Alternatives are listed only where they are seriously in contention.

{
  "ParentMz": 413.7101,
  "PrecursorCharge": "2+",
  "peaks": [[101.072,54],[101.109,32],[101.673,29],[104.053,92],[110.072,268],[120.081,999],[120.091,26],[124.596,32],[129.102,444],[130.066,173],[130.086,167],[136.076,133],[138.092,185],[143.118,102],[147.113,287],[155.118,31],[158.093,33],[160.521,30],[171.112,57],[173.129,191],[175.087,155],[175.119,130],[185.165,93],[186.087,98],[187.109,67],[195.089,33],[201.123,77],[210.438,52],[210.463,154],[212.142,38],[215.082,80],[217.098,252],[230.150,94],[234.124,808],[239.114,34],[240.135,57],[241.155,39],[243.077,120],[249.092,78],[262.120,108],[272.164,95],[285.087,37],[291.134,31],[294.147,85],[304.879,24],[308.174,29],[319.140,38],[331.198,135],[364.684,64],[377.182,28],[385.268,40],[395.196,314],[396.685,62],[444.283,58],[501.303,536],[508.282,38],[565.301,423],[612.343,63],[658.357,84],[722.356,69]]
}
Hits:
  NFGITM[+15.9949]K | confident, 98%
Modifications: oxidation on M6 | Chemical formula: C36H59N9O11S | Calculated monoisotopic mass: 825.4055 Da | Mass error: +0.2 ppm | Share of listed intensity explained: 60% | Bond coverage: 5 of 6 | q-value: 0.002 | From protein: Polyamine aminopropyltransferase (speE, P70998) | Measured neutral mass: 825.406 Da
Matched peaks:
- imm. M, 104.05
- imm. F, 120.08
- y1-H2O, 129.10
- y1-NH3, 130.09
- internal GI-CO, 143.12
- y1, 147.11
- internal GI, 171.11
- y2-CH4SO, 230.15
- a2, 234.12
- internal TM[+15.9949], 249.09
- b2, 262.12
- y2, 294.15
- b3, 319.14
- y3-CH4SO, 331.20
- y3-H2O, 377.18
- y3, 395.20
- y4-CH4SO, 444.28
- y5-CH4SO, 501.30
- y4, 508.28
- y5, 565.30

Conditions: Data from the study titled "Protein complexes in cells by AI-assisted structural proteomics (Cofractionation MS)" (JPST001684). In terms of species, the sample is from Bacillus subtilis subsp. subtilis str. 168. The sample was digested using trypsin. Mass spectrometer used: Q Exactive.